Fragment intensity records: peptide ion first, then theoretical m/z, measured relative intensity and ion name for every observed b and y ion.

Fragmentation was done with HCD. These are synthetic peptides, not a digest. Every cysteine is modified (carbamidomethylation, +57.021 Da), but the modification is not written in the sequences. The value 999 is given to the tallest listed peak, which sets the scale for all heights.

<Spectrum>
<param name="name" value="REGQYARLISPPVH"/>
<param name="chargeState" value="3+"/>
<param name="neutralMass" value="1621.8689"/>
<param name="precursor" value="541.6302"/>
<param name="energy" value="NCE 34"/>
<mz>156.077 255.145 286.151 352.198 431.220 449.251 471.231 487.762 536.283 544.304 587.820 634.294 636.346 684.873 734.407</mz>
<rel_int>999 20 10 20 50 40 20 30 40 60 430 10 20 160 360</rel_int>
<ann>"y1" "y2" "b2" "y3" "b7²⁺" "y4" "b4" "b8²⁺" "y5" "b9²⁺" "b10²⁺" "b5" "b11²⁺" "b12²⁺" "b13²⁺"</ann>
</Spectrum>

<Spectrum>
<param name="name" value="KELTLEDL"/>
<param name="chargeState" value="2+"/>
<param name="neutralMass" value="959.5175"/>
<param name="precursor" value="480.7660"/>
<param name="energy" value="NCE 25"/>
<mz>132.102 247.129 258.145 357.705 371.229 376.171 415.219 472.277 489.255 585.361 590.303 703.387 714.403 829.430</mz>
<rel_int>539 829 30 60 200 100 110 160 50 360 60 20 669 999</rel_int>
<ann>"y1" "y2" "b2" "b6²⁺" "b3" "y3" "b7²⁺" "b4" "y4" "b5" "y5" "y6" "b6" "b7"</ann>
</Spectrum>

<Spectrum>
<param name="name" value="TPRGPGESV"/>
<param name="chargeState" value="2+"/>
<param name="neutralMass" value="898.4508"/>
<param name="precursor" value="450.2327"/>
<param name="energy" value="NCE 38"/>
<mz>118.086 199.108 205.118 283.656 348.177 351.182 355.209 391.693 412.230 566.305 695.347 701.358 782.379 798.410</mz>
<rel_int>759 30 849 80 60 30 150 20 120 589 999 110 230 180</rel_int>
<ann>"y1" "b2" "y2" "b6²⁺" "b7²⁺" "y7²⁺" "b3" "b8²⁺" "b4" "b6" "b7" "y7" "b8" "y8"</ann>
</Spectrum>

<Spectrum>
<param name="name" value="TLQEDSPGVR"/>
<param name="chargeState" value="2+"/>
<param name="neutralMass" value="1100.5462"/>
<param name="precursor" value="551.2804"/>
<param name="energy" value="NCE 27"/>
<mz>175.119 215.139 331.209 343.198 428.262 444.215 472.240 500.757 515.294 587.267 630.321 674.299 759.363 887.422 1000.506</mz>
<rel_int>70 470 50 140 460 579 50 90 320 20 380 10 739 999 10</rel_int>
<ann>"y1" "b2" "y3" "b3" "y4" "y8²⁺" "b4" "y9²⁺" "y5" "b5" "y6" "b6" "y7" "y8" "y9"</ann>
</Spectrum>

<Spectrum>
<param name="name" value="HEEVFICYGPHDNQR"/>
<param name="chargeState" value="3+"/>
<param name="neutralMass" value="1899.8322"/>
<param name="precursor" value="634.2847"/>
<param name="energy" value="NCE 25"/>
<mz>175.119 267.109 303.178 335.157 378.190 383.683 396.151 412.194 417.220 458.205 493.726 495.220 532.247 573.741 630.283 642.288 669.306 685.303 703.817 742.817 753.351 755.372 766.359 799.838 817.873 823.381 863.868 882.394 915.403 986.444 1078.466 1135.488 1146.474 1259.559</mz>
<rel_int>60 609 20 50 50 330 130 250 180 60 160 200 130 330 280 260 60 70 589 170 370 280 360 20 999 509 50 919 160 270 60 120 290 70</rel_int>
<ann>"y1" "b2" "y2" "y5²⁺" "b6²⁺" "y6²⁺" "b3" "y7²⁺" "y3" "b7²⁺" "y8²⁺" "b4" "y4" "y9²⁺" "y10²⁺" "b5" "y5" "b11²⁺" "y11²⁺" "b12²⁺" "y12²⁺" "b6" "y6" "b13²⁺" "y13²⁺" "y7" "b14²⁺" "y14²⁺" "b7" "y8" "b8" "b9" "y9" "y10"</ann>
</Spectrum>

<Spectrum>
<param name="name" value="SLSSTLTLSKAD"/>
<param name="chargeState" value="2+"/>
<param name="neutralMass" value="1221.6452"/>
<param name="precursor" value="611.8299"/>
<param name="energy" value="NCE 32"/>
<mz>134.045 201.123 205.082 288.155 333.177 420.209 533.293 634.341 690.367 747.425 848.472 935.504 1022.536</mz>
<rel_int>270 999 160 210 440 460 270 639 90 300 240 300 809</rel_int>
<ann>"y1" "b2" "y2" "b3" "y3" "y4" "y5" "y6" "b7" "y7" "y8" "y9" "y10"</ann>
</Spectrum>

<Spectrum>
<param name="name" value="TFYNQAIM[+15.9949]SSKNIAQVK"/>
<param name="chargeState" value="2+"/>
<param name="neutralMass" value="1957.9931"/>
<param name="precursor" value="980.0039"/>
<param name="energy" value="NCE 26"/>
<mz>147.113 246.181 249.123 374.240 412.187 445.277 526.230 558.361 654.288 672.404 717.393 725.325 757.869 774.414 793.388 800.499 838.409 855.946 857.417 906.951 974.563 1121.598 1234.682 1305.719 1514.731 1547.821 1585.768</mz>
<rel_int>77 487 230 256 77 589 77 77 230 282 307 307 77 487 77 77 256 999 435 461 563 666 410 410 102 77 179</rel_int>
<ann>"y1" "y2" "b2" "y3" "b3" "y4" "b4" "y5" "b5" "y6" "y13²⁺" "b6" "b13²⁺" "y14²⁺" "b14²⁺" "y7" "b7" "y15²⁺" "b15²⁺" "b16²⁺" "y9" "y10" "y11" "y12" "b13" "y14" "b14"</ann>
</Spectrum>

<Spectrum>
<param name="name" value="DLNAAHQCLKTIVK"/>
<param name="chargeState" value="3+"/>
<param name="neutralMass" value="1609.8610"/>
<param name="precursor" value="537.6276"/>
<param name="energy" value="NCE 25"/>
<mz>147.113 229.118 246.181 343.161 414.198 460.313 485.235 495.294 563.824 588.408 599.342 634.861 691.882 732.885 989.581 1023.468</mz>
<rel_int>60 170 20 70 30 20 10 20 150 10 230 290 999 30 10 10</rel_int>
<ann>"y1" "b2" "y2" "b3" "b4" "y4" "b5" "y8²⁺" "y9²⁺" "y5" "y10²⁺" "y11²⁺" "y12²⁺" "b13²⁺" "y8" "b9"</ann>
</Spectrum>

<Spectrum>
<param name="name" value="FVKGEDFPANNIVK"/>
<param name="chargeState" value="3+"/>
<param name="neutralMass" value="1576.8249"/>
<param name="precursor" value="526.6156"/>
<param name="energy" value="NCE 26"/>
<mz>147.113 246.181 247.144 338.669 378.224 412.203 451.758 460.729 473.308 561.303 587.351 610.291 658.388 666.351 676.330 755.441 823.398</mz>
<rel_int>40 20 20 60 999 50 30 20 10 20 100 10 200 40 320 480 210</rel_int>
<ann>"y1" "y2" "b2" "b6²⁺" "y7²⁺" "b7²⁺" "y8²⁺" "b8²⁺" "y4" "b5" "y5" "b11²⁺" "y6" "y12²⁺" "b6" "y7" "b7"</ann>
</Spectrum>

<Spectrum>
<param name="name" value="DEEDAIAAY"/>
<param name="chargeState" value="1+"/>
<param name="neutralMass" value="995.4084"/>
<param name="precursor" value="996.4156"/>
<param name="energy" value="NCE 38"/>
<mz>182.081 245.077 253.118 374.119 489.146 560.183</mz>
<rel_int>90 999 60 320 380 230</rel_int>
<ann>"y1" "b2" "y2" "b3" "b4" "b5"</ann>
</Spectrum>

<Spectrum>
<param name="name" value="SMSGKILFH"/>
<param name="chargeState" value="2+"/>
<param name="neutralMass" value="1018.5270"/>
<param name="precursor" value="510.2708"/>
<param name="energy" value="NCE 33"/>
<mz>156.077 219.080 303.145 306.112 329.208 357.719 401.235 416.229 466.755 491.228 529.313 604.312 657.408 714.430 717.396 801.462 864.465</mz>
<rel_int>999 150 160 30 20 20 180 110 60 40 80 40 20 70 50 330 70</rel_int>
<ann>"y1" "b2" "y2" "b3" "y5²⁺" "y6²⁺" "y7²⁺" "y3" "y8²⁺" "b5" "y4" "b6" "y5" "y6" "b7" "y7" "b8"</ann>
</Spectrum>